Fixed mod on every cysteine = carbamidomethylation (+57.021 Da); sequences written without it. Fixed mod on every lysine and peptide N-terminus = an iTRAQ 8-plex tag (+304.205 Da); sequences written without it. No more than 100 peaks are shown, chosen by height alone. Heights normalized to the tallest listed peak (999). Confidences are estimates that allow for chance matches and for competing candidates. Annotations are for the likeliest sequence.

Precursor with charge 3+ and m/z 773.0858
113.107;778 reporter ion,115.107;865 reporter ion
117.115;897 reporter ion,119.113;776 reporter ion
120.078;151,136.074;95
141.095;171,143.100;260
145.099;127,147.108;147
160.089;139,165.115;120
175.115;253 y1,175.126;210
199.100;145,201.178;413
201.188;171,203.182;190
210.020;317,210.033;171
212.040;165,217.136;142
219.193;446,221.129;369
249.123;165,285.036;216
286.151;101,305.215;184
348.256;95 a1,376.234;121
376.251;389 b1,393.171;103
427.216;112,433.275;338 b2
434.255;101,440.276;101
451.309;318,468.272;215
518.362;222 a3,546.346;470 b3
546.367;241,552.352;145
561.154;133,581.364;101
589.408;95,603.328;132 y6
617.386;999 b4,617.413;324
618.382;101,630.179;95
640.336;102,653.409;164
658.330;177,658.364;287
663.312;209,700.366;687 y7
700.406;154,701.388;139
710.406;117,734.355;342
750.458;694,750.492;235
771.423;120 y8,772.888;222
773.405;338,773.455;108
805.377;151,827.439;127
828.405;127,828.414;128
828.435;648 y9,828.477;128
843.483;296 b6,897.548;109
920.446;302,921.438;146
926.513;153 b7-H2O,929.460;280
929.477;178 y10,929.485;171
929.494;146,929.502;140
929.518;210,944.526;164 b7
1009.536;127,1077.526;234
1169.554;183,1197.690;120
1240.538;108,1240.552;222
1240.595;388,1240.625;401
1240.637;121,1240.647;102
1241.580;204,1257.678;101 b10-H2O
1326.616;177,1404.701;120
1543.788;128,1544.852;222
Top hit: AGLAPETTETLTGAPGTAQAR (almost certain)
Modified residues: only the fixed ones | Formula: C91[13C]7H165N28[15N]O35 | Theoretical neutral mass: 2316.2228 Da | Intensity explained: 36% | Measured neutral mass: 2316.236 Da | Residues the ladder does not order: P5-E6, T8-L11, G16-A20

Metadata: Material from Felis catus was analysed. Sample details: time: 7 days post-infection. The proteins underwent trypsin digestion. Instrument | TripleTOF 5600.